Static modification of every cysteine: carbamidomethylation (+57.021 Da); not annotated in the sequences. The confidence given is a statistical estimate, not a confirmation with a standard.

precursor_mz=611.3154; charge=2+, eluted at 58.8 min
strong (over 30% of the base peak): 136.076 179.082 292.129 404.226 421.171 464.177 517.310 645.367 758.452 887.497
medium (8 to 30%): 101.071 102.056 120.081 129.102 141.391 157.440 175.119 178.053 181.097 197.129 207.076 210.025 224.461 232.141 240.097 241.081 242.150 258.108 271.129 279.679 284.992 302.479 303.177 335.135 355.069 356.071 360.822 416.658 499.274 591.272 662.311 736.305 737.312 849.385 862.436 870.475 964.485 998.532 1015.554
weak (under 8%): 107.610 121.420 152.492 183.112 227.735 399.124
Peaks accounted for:
- y1, 175.119
- y2, 232.141
- y3, 303.177
- y4, 404.226
- y5, 517.310
- y6, 645.367
- y7, 758.452
- y8, 887.497
- y9, 1015.554
- b1, 207.076
- b2, 335.135
- b3, 464.177
- y8-17, 870.475
- y9-17, 998.532
- y9-18^2, 499.274
- a1, 179.082
- internal-QE-18, 240.097
- internal-LQ, 242.150
- internal-QE, 258.108
- imm. Q, 101.071
- imm. E, 102.056
- imm. Y, 136.076
Possible peptides:
* [Carbamyl]-YQELQITAGR (90%)
Mods: carbamylation on the N-terminus
Formula: C52H84N16O18
Calculated mass: 1220.6150 Da
Precursor error: +1.1 ppm
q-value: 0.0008
Protein match: Keratin, type II cytoskeletal 1b (KRT77, Q7Z794)
Species: Homo sapiens

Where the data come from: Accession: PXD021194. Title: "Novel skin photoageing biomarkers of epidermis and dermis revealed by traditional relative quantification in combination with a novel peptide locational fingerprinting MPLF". The biological material was derived from Homo sapiens. Peptides were generated by digestion with trypsin. The measurements used Q Exactive as the mass spectrometer and HCD for fragmentation.